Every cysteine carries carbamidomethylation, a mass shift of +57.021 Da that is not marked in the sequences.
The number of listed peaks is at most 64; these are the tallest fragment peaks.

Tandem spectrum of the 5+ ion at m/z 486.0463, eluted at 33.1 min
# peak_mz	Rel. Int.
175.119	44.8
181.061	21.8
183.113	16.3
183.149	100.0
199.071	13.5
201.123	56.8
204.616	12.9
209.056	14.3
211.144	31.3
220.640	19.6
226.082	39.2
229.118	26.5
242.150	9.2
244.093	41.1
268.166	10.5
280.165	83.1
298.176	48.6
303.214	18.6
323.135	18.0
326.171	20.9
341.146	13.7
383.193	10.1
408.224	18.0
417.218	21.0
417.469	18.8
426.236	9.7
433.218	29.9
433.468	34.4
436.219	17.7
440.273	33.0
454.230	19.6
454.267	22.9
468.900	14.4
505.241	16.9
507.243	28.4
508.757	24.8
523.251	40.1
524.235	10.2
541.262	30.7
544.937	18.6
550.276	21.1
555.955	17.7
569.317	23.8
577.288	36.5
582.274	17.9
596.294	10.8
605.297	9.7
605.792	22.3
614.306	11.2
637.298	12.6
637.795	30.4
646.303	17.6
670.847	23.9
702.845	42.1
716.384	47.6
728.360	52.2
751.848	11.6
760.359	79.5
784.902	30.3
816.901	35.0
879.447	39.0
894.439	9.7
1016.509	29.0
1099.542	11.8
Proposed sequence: ENPISVGPLDLQM[+15.9949]HYFEHKR
Conf.: near certain
Chemical formula: C108H164N30O32S
Calculated monoisotopic mass: 2425.1849 Da
Precursor error: +4.2 ppm
Bond coverage: 18 of 19
Residues whose order the peaks leave open: E1-N2
Assigned peaks:
| m/z | ion |
|---|---|
| 183.149 | internal PI-CO |
| 280.165 | internal PIS-H2O |
| 760.359 | y11²⁺ |
| 201.123 | internal IS |
| 728.360 | y11-CH4SO²⁺ |
| 298.176 | internal PIS |
| 716.384 | y5 |
| 175.119 | y1 |
| 702.845 | y10²⁺ |
| 244.093 | b2 |
| 523.251 | b5-H2O |
| 226.082 | b2-H2O |
| 879.447 | y6 |
| 577.288 | y13³⁺ |
| 816.901 | y12²⁺ |
| 440.273 | y3 |
| 211.144 | internal PI |
| 541.262 | b5 |
| 637.795 | y9-NH3²⁺ |
| 784.902 | y12-CH4SO²⁺ |
| 1016.509 | y7 |
| 507.243 | y11³⁺ |
| 229.118 | internal LD |
| 508.757 | y7²⁺ |
| 670.847 | y10-CH4SO²⁺ |
| 569.317 | y4 |
| 454.267 | internal PISVG |
| 550.276 | y8-CH4SO²⁺ |
| 326.171 | internal PLD |
| 220.640 | y3²⁺ |
| 454.230 | b4 |
| 544.937 | y12³⁺ |
| 303.214 | y2 |
| 323.135 | b3-H2O |
| 582.274 | y8²⁺ |
| 436.219 | b4-H2O |
| 646.303 | y9²⁺ |
| 183.113 | internal IS-H2O |
| 468.900 | y10³⁺ |
| 341.146 | b3 |
| 637.298 | y9-H2O²⁺ |
| 1099.542 | y8-CH4SO |
| 751.848 | y11-NH3²⁺ |
| 614.306 | y9-CH4SO²⁺ |
| 596.294 | y14³⁺ |
| 268.166 | internal GPL |
| 524.235 | b5-NH3 |
| 383.193 | internal GPLD |
| 426.236 | a4 |
| 242.150 | internal LQ |

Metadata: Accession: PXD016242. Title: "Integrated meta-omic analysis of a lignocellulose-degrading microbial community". Sample details: organism: SEM1b microbial consortium (Ruminiclostridium thermocellum, Coprothermobacter proteolyticus, Methanothermobacter thermautotrophicus and others); material: cells from culture; medium: spruce cellulose medium; time: 23 h. The sample was digested using trypsin. Recorded with HCD fragmentation (instrument: Q Exactive).